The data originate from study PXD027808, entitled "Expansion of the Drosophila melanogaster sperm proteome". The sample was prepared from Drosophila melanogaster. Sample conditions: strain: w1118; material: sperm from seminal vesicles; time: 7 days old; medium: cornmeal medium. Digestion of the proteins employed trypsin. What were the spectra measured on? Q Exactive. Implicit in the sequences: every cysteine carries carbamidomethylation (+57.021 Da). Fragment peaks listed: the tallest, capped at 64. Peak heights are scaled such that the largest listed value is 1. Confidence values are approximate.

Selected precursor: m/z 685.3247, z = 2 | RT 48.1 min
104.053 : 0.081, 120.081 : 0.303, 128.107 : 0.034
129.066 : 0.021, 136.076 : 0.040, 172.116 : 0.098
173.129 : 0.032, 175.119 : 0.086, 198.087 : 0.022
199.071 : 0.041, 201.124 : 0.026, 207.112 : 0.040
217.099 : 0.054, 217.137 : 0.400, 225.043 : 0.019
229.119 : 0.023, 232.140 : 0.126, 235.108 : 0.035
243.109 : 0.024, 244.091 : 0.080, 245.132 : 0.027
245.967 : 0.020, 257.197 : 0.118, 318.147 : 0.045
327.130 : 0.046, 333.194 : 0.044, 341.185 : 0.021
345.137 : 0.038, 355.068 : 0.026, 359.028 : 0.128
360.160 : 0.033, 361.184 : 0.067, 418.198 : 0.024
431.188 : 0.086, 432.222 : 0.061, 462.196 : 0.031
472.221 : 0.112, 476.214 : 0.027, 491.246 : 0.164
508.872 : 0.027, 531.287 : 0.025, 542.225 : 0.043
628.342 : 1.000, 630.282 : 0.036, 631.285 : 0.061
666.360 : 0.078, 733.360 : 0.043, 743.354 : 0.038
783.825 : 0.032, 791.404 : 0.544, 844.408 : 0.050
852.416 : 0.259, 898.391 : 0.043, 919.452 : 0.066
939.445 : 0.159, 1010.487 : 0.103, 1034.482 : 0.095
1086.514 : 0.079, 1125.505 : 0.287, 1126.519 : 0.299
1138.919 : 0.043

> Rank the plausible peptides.
MIN[+0.9840]ASGETQYVR 99%

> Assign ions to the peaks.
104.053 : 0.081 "imm(M)", 120.081 : 0.303 "?", 128.107 : 0.034 "?"
129.066 : 0.021 "?", 136.076 : 0.040 "imm(Y)", 172.116 : 0.098 "?"
173.129 : 0.032 "?", 175.119 : 0.086 "y_1", 198.087 : 0.022 "?"
199.071 : 0.041 "?", 201.124 : 0.026 "?", 207.112 : 0.040 "?"
217.099 : 0.054 "?", 217.137 : 0.400 "a_2", 225.043 : 0.019 "?"
229.119 : 0.023 "?", 232.140 : 0.126 "?", 235.108 : 0.035 "?"
243.109 : 0.024 "?", 244.091 : 0.080 "?", 245.132 : 0.027 "b_2"
245.967 : 0.020 "?", 257.197 : 0.118 "?", 318.147 : 0.045 "?"
327.130 : 0.046 "?", 333.194 : 0.044 "?", 341.185 : 0.021 "?"
345.137 : 0.038 "internal-ASGE", 355.068 : 0.026 "?", 359.028 : 0.128 "?"
360.160 : 0.033 "b_3", 361.184 : 0.067 "?", 418.198 : 0.024 "y_7-NH3++"
431.188 : 0.086 "b_4", 432.222 : 0.061 "?", 462.196 : 0.031 "?"
472.221 : 0.112 "?", 476.214 : 0.027 "?", 491.246 : 0.164 "?"
508.872 : 0.027 "?", 531.287 : 0.025 "?", 542.225 : 0.043 "?"
628.342 : 1.000 "?", 630.282 : 0.036 "?", 631.285 : 0.061 "?"
666.360 : 0.078 "y_5", 733.360 : 0.043 "?", 743.354 : 0.038 "?"
783.825 : 0.032 "?", 791.404 : 0.544 "?", 844.408 : 0.050 "?"
852.416 : 0.259 "y_7", 898.391 : 0.043 "?", 919.452 : 0.066 "?"
939.445 : 0.159 "y_8", 1010.487 : 0.103 "y_9", 1034.482 : 0.095 "?"
1086.514 : 0.079 "?", 1125.505 : 0.287 "y_10", 1126.519 : 0.299 "?"
1138.919 : 0.043 "?"

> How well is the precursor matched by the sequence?
Expected m/z 685.3245; deviation +0.4 ppm.